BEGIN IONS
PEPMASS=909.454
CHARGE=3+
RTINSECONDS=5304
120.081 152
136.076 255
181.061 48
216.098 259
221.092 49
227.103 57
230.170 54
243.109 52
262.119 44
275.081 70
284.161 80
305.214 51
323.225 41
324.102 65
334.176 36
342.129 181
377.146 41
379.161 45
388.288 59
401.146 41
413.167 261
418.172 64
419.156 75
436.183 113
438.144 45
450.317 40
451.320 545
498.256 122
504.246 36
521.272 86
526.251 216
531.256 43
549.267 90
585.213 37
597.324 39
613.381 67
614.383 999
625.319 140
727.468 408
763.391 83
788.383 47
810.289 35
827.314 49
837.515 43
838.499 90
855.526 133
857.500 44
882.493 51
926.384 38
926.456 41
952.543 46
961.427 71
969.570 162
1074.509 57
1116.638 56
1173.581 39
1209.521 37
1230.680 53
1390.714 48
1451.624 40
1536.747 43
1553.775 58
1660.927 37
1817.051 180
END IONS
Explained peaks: [(451.320, "y1+ +K(+304.21)"), (614.383, "y2+ +Y"), (727.468, "y3+ +L"), (855.526, "y4+ +Q"), (969.570, "y5+ +N"), (1116.638, "y6+ +F"), (1230.680, "y7+ +N"), (1390.714, "y8+ +C(+57.02)"), (1553.775, "y9+ +Y"), (216.098, "b2+ +SQ"), (379.161, "b3+ +Y"), (436.183, "b4+ +G"), (549.267, "b5+ +L"), (961.427, "b9+"), (1074.509, "b10+ +I"), (1173.581, "b11+ +V"), (837.515, "y4-H2O+"), (838.499, "y4-NH3+"), (952.543, "y5-NH3+"), (1536.747, "y9-NH3+"), (418.172, "b4-H2O+"), (419.156, "b4-NH3+"), (531.256, "b5-H2O+"), (521.272, "a5+"), (221.092, "int YG"), (227.103, "int PE"), (243.109, "int NQ"), (262.119, "int NF"), (275.081, "int C(+57.02)N"), (324.102, "int YC(+57.02)"), (334.176, "int YGL"), (342.129, "int PED"), (413.167, "int PEDA"), (438.144, "int YC(+57.02)N"), (526.251, "int PEDAI"), (585.213, "int YC(+57.02)NF"), (625.319, "int PEDAIV"), (120.081, "imm(F)"), (136.076, "imm(Y)"), (305.214, "intact tag")]
Peptide call: SQYGLPEDAIVYC(+57.02)NFNQLYK(+304.21) (confidence 99%)
Calculated mass: 2725.3382 Da
Explained intensity: 80%
Bond coverage: 15 of 19
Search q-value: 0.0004
Source protein: UDP-N-acetylglucosamine--peptide N-acetylglucosaminyltransferase 110 kDa subunit (Ogt, P56558)
Protein's organism: Rattus norvegicus
Neutral mass: 2725.340 Da

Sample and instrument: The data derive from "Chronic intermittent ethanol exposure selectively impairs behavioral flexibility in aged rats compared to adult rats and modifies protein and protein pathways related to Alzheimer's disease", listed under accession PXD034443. Sample organism: Rattus norvegicus. The sample: material: hippocampus; time: young adult (8 weeks old at start); tmt mix: ethanol gavage and water gavage rats; fraction: 22. Enzymatic digestion was performed using trypsin. Instrument | Q Exactive HF.